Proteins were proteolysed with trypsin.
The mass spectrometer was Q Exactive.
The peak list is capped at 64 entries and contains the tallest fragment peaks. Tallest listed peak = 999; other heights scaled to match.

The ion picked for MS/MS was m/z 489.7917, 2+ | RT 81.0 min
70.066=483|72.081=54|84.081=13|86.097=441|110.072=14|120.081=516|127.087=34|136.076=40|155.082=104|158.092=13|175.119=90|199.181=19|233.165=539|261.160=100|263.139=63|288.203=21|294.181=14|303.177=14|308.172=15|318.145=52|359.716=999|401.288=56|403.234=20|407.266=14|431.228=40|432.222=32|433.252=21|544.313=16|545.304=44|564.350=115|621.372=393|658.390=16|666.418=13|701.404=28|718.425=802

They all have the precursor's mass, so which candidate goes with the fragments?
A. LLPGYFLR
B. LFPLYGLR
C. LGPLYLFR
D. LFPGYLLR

D.

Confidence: 99%
Fragment ions:
- 175.12: y1
- 288.20: y2
- 401.29: y3
- 564.35: y4
- 621.37: y5
- 718.43: y6
- 359.72: y6²⁺
- 433.25: y7²⁺
- 261.16: b2
- 158.09: y1-NH3
- 701.40: y6-NH3
- 233.17: a2
- 127.09: int(PG-CO)
- 155.08: int(PG)
- 318.15: int(PGY)
- 431.23: int(PGYL)
- 544.31: int(PGYLL)
- 70.07: immonium P
- 86.10: immonium L/I
- 120.08: immonium F
- 136.08: immonium Y